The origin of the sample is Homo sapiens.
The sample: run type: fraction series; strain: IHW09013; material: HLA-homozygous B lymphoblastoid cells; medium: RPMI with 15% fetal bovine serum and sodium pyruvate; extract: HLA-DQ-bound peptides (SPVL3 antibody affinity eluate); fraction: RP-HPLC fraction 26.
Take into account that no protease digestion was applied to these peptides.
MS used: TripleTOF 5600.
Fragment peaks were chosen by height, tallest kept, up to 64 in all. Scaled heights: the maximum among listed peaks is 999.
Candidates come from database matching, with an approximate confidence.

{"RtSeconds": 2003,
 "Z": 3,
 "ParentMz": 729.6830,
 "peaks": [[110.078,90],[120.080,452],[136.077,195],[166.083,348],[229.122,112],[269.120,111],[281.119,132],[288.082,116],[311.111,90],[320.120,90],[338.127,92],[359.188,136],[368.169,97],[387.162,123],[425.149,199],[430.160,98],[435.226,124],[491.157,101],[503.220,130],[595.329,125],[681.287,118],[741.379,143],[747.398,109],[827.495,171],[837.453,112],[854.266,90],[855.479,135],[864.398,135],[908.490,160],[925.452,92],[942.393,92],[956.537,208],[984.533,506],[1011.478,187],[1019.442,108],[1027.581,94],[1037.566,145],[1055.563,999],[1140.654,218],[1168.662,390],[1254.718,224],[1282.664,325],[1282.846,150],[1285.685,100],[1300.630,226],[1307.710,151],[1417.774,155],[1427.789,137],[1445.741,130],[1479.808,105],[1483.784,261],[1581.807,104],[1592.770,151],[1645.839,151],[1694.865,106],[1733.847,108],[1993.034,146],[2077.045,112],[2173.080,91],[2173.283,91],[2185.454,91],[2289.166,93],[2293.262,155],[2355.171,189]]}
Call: FPNRLNLEAINYM[+15.9949]AADGDF
Probability: 0.99
Also possible: none close
PTMs: oxidation on M13
Chemical formula: C97H143N25O31S
Monoisotopic mass: 2186.0103 Da
Error: +7.7 ppm
Matched intensity: 54%
Backbone bonds with an ion: 10 of 18
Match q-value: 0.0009
Protein: Galectin-1 (LGALS1, P09382)
Residues: 109-127
Order taken from the database: F1-L7, A14-D16
Peaks accounted for: 120.080 -> immonium F, 136.077 -> immonium Y, 166.083 -> y1, 281.119 -> y2, 288.082 -> int(DGD), 320.120 -> y3-H2O, 338.127 -> y3, 425.149 -> int(NYM[+15.9949]), 595.329 -> int(PNRLN), 827.495 -> a7, 837.453 -> b7-H2O, 855.479 -> b7, 925.452 -> b16++, 956.537 -> a8, 984.533 -> b8, 1011.478 -> b18++, 1037.566 -> b9-H2O, 1055.563 -> b9, 1140.654 -> a10, 1168.662 -> b10, 1282.664 -> b11, 1427.789 -> b12-H2O, 1445.741 -> b12, 1592.770 -> b13, 1645.839 -> b14-H2O